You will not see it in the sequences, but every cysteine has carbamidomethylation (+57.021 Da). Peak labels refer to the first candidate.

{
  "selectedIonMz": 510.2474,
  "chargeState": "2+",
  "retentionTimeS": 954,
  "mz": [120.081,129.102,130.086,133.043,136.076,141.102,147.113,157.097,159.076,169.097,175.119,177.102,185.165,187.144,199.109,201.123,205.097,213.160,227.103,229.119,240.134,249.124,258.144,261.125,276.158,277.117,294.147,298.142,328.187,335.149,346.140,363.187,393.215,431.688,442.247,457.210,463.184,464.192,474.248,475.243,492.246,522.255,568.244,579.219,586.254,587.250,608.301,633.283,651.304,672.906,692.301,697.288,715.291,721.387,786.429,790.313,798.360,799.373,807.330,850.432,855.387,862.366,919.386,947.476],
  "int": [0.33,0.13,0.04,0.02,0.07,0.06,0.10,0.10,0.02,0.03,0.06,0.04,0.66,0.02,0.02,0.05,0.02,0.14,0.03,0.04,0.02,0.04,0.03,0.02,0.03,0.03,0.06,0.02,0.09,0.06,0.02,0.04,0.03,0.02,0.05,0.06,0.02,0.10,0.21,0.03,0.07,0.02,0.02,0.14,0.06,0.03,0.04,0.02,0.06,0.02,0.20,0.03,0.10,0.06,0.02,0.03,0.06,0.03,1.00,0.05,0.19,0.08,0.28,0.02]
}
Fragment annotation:
- 175.119: y1 +R
- 335.149: y2 +C
- 464.192: y3 +E
- 579.219: y4 +D
- 692.301: y5 +I
- 807.330: y6 +D
- 213.160: b2 +VI
- 328.187: b3 +D
- 185.165: a2
- 201.123: int ID-CO
- 229.119: int ID
- 133.043: immonium C(cam)
Assignment: VIDIDECR
P(correct): 0.99
Theoretical neutral mass: 1018.4753 Da
Share of listed intensity explained: 46%
Order not shown by the fragments: V1-I2
Probable second peptide in the scan: VGFEEYM[+15.9949]K (2+, m/z 509.73): y1 147.113, b2 157.097, y2 294.147, y3 457.210, y4 586.254, y5 715.291, y6 862.366, y7 919.386

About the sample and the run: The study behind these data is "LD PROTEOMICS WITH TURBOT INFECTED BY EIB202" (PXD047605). The sample originates from Scophthalmus maximus. Recorded for this sample: material: liver lipid droplets; time: 48 hours post-injection; treatment: PBS injection (control). Proteolytic enzyme: trypsin. Spectra from Q Exactive HF, fragmentation method HCD.